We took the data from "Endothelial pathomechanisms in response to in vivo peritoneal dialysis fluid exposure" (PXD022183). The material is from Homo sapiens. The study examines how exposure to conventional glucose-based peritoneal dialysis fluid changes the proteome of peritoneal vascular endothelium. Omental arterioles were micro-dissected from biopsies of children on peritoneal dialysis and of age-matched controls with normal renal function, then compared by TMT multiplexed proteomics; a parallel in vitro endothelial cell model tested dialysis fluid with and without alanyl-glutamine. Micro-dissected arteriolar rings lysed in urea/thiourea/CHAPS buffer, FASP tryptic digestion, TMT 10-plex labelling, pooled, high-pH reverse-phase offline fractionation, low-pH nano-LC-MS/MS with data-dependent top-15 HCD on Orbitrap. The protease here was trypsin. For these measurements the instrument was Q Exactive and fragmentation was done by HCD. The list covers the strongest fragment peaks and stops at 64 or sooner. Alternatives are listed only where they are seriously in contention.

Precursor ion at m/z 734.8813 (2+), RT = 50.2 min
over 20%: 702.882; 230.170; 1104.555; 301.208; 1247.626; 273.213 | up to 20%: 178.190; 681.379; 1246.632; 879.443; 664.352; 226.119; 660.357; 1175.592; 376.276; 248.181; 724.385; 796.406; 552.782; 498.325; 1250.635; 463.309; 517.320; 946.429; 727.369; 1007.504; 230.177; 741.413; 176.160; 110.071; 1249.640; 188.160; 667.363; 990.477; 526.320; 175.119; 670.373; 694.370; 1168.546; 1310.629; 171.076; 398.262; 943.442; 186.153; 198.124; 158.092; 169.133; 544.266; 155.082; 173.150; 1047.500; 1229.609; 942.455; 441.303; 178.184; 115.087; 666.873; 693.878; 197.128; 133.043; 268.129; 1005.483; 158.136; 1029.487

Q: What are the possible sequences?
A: [TMT6plex]-APQM[Oxidation]DW[Dioxidation]SK[TMT6plex] (prob. 0.90)

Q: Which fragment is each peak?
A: {"cleaved tag": 230.170, "a1": 273.213, "b1": 301.208, "y1": 376.276, "b2": 398.262, "y2": 463.309, "a3": 498.325, "b3": 526.320, "y3-NH3": 664.352, "y3": 681.379, "prec-CH4SO 2+": 702.882, "b5-CH4SO": 724.385, "y4": 796.406, "y5-CH4SO": 879.443, "b6-CH4SO": 942.455, "y5": 943.442, "y6-CH4SO": 1007.504, "b7-CH4SO": 1029.487, "y7-CH4SO": 1104.555, "y7": 1168.546}

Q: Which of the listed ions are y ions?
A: y1, y2, y3, y4, y5 and y7.